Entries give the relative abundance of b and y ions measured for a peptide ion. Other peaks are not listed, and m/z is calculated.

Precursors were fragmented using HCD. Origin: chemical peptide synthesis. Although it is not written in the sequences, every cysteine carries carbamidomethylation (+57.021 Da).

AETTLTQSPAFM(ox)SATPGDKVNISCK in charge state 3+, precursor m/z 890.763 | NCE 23
201.087 16 b2
302.135 13 b3
394.175 5 y3
403.182 8 b4
516.266 15 b5
559.287 6 y10^2+
609.811 5 y11^2+
617.314 8 b6
745.373 8 b7
871.416 5 y16^2+
919.942 54 y17^2+
963.458 67 y18^2+
1027.488 32 y19^2+
1078.012 100 y20^2+
1117.567 15 y10
1134.554 19 y21^2+
1182.573 6 b23^2+
1185.077 16 y22^2+
1235.601 9 y23^2+

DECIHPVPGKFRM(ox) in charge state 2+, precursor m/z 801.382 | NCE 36
245.077 17 b2
322.154 2 y2
376.200 6 y6^2+
405.107 100 b3
469.223 2 y3
474.260 3 y8^2+
518.192 11 b4
542.790 12 y9^2+
597.318 1 y4
654.339 2 y5
655.250 39 b5
679.347 2 y11^2+
718.859 2 b12^2+
743.868 2 y12^2+
751.392 28 y6
850.460 4 y7
851.372 8 b7
947.513 48 y8
1084.572 6 y9
1197.656 1 y10

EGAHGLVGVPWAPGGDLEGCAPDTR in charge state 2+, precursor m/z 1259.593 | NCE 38
175.119 14 y1
276.167 100 y2
395.167 15 b4
452.189 45 b5
488.246 10 y4
559.283 6 y5
565.273 41 b6
636.330 9 b13^2+
664.341 18 b7
721.363 36 b8
776.336 21 y7
820.431 17 b9
905.378 3 y8
1018.462 27 y9
1247.532 3 y12
1344.585 27 y13
1698.754 37 y16
1854.844 5 y18

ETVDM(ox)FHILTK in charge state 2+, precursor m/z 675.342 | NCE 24
147.113 36 y1
231.098 23 b2
248.160 52 y2
330.166 3 b3
361.245 51 y3
445.193 8 b4
453.249 16 y7^2+
474.329 28 y4
510.763 29 y8^2+
560.297 100 y9^2+
592.228 4 b5
610.821 33 y10^2+
739.297 2 b6
758.456 32 y6
876.356 20 b7
905.491 28 y7
989.440 28 b8
1020.518 71 y8
1102.524 26 b9
1119.587 50 y9
1203.571 15 b10